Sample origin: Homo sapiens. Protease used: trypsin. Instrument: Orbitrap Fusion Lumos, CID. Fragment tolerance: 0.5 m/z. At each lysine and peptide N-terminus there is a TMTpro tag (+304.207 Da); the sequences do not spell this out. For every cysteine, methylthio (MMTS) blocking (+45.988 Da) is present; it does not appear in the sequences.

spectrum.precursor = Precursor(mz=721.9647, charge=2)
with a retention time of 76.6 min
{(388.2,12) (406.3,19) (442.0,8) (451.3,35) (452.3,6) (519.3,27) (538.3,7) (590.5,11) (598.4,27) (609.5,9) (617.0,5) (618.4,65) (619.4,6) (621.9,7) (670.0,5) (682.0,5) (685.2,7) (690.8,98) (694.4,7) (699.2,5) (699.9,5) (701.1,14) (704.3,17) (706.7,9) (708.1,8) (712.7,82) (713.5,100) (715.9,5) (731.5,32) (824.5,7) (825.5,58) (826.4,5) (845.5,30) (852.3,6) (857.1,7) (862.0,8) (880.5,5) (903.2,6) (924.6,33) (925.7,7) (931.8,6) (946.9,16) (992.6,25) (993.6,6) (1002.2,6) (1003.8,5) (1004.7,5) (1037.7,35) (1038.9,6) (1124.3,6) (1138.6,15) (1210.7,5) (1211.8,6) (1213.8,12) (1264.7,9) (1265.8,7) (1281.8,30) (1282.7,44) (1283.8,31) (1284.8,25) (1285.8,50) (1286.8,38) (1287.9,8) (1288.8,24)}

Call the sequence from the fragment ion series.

At charge 2+, a precursor m/z of 721.9647 gives a neutral mass of 1441.915 Da.

y ions in order from the C-terminus, measured from water plus a proton (19.018):
y1 451.3: +432.3 = K(+304.21)
y2 598.4: +147.1 = F
y4 825.5: +227.1 = possibly A + R, or L/I + N, or Q + V
y5 924.6: +99.1 = V
y6 1037.7: +113.1 = L/I
Remainder from the last y ion to MH+: 405.2 = T with the terminal +304.21

From a start of one proton (1.007), the b ions read from the N-terminal end:
b1 406.3: +405.3 = T with the terminal +304.21
b2 519.3: +113.0 = L/I
b3 618.4: +99.1 = V
b4 731.5: +113.1 = L/I
b5 845.5: +114.0 = N
b6 992.6: +147.1 = F
Taking water and the last b ion from MH+ leaves 432.3 = K(+304.21)

The peptide assignment is TLVLNFK, for which the calculated mass is 1441.915 Da. Telling L from I takes more than these masses.

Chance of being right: 0.99
What each peak is:
y1 451.3
y2 598.4
y4 825.5
y5 924.6
y6 1037.7
b1 406.3
b2 519.3
b3 618.4
b4 731.5
b5 845.5
b6 992.6
y3-H2O 694.4
a3 590.5
precursor-H2O++ 712.7
y1 M+1 452.3
b3 M+1 619.4
y4 M+1 826.4
y5 M+1 925.7
b6 M+1 993.6